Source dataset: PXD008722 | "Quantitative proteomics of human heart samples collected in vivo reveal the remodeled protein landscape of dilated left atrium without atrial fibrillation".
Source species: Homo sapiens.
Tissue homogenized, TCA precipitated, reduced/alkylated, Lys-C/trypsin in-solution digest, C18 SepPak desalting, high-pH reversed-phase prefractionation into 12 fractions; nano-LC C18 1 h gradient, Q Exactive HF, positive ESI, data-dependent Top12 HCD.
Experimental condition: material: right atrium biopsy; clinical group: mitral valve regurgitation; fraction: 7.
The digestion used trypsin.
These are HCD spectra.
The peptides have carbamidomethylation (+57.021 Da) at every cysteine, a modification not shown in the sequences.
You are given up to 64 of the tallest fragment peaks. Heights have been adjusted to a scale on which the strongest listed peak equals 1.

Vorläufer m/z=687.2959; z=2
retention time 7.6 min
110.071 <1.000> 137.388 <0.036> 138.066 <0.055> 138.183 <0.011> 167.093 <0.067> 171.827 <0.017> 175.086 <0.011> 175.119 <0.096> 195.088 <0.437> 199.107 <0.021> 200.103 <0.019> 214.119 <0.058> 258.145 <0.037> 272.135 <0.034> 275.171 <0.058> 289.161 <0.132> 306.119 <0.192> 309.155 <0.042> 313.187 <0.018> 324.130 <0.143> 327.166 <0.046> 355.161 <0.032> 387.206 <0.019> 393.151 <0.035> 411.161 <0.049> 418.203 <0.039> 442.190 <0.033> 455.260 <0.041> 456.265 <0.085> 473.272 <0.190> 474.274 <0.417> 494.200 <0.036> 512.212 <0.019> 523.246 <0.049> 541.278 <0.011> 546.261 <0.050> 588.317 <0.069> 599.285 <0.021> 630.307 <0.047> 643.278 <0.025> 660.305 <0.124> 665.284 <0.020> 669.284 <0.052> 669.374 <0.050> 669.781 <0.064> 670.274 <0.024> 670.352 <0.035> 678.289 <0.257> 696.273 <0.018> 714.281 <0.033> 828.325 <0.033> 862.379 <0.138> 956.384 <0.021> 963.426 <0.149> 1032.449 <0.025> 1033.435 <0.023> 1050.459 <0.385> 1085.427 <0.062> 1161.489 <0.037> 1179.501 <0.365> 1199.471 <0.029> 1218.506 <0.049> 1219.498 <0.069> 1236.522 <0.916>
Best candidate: HGESTW(+15.99)NQENR (0.90)
Modified residues: oxidation on W6; Precursor error: +1.2 ppm; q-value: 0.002; Precursor neutral mass: 1372.577 Da
Fragment ions: 110.071 (immonium H) | 167.093 (a2) | 175.119 (y1) | 195.088 (b2) | 272.135 (y2-17) | 289.161 (y2) | 306.119 (b3-18) | 324.130 (b3) | 393.151 (b4-18) | 411.161 (b4) | 418.203 (y3) | 494.200 (b5-18) | 512.212 (b5) | 546.261 (y4) | 643.278 (y5-17) | 660.305 (y5) | 678.289 (prec-18^2) | 696.273 (b6-18) | 714.281 (b6) | 828.325 (b7) | 862.379 (y6) | 956.384 (b8) | 963.426 (y7) | 1032.449 (y8-18) | 1033.435 (y8-17) | 1050.459 (y8) | 1085.427 (b9) | 1161.489 (y9-18) | 1179.501 (y9) | 1199.471 (b10) | 1218.506 (y10-18) | 1219.498 (y10-17) | 1236.522 (y10)